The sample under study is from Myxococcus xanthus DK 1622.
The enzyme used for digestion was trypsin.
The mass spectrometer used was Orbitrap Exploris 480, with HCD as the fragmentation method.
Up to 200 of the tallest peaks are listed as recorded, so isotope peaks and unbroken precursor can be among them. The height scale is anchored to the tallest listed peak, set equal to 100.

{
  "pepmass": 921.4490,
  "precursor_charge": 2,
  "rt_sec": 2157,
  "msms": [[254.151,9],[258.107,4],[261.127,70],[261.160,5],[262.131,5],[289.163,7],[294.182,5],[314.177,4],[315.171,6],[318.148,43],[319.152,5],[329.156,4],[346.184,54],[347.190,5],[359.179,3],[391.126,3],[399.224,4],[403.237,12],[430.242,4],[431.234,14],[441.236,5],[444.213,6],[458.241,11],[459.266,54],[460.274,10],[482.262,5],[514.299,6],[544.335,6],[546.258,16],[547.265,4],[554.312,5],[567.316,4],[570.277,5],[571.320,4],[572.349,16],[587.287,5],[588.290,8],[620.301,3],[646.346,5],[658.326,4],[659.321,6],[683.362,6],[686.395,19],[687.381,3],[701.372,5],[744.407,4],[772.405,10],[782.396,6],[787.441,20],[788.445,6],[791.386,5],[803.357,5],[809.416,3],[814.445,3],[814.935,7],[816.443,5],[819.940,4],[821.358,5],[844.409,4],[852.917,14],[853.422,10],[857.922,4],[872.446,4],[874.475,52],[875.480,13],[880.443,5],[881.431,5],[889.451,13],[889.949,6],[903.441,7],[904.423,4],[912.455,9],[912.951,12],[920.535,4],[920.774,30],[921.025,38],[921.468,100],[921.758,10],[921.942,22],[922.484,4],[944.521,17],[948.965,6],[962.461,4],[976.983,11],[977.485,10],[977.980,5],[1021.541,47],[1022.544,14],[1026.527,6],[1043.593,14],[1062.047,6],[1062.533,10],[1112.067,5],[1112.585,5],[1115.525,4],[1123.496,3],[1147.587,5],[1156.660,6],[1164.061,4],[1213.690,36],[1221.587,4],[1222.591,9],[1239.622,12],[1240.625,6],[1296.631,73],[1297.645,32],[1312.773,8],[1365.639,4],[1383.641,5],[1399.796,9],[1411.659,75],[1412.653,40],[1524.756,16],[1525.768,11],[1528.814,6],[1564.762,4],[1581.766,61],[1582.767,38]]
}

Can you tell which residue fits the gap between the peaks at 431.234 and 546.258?
gap=115.024; residue=aspartate (D); residue mass=115.027

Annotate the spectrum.
254.151 b(3)-CH4SO+ | 261.127 b(2)+ | 262.131 b(2)+ M+1 | 289.163 y(2)+ | 318.148 b(3)+ | 319.152 b(3)+ M+1 | 329.156 y(3)-NH3+ | 346.184 y(3)+ | 347.190 y(3)+ M+1 | 391.126 internal DGW(diox) | 399.224 internal LGLD | 403.237 a(4)+ | 431.234 b(4)+ | 459.266 y(4)+ | 460.274 y(4)+ M+1 | 482.262 b(5)-CH4SO+ | 546.258 b(5)+ | 547.265 b(5)+ M+1 | 572.349 y(5)+ | 686.395 y(6)+ | 787.441 y(7)+ | 788.445 y(7)+ M+1 | 791.386 y(14)++ | 821.358 b(7)+ | 874.475 y(8)+ | 875.480 y(8)+ M+1 | 889.451 p-CH4SO++ | 889.949 p-CH4SO++ M+1 | 904.423 b(8)-CH4SO+ | 1021.541 y(9)+ | 1022.544 y(9)+ M+1 | 1222.591 y(10)-NH3+ | 1239.622 y(10)+ | 1240.625 y(10)+ M+1 | 1296.631 y(11)+ | 1297.645 y(11)+ M+1 | 1411.659 y(12)+ | 1412.653 y(12)+ M+1 | 1524.756 y(13)+ | 1525.768 y(13)+ M+1 | 1581.766 y(14)+ | 1582.767 y(14)+ M+1

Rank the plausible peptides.
M(ox)LGLDGW(diox)FSTNILGNR [0.90]

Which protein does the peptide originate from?
Myo-inositol-1-phosphate synthase (MXAN_0452, Q1DF51), residues 264 to 279.

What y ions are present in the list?
y2, y3, y4, y5, y6, y7, y8, y9, y10, y11, y12, y13 and y14.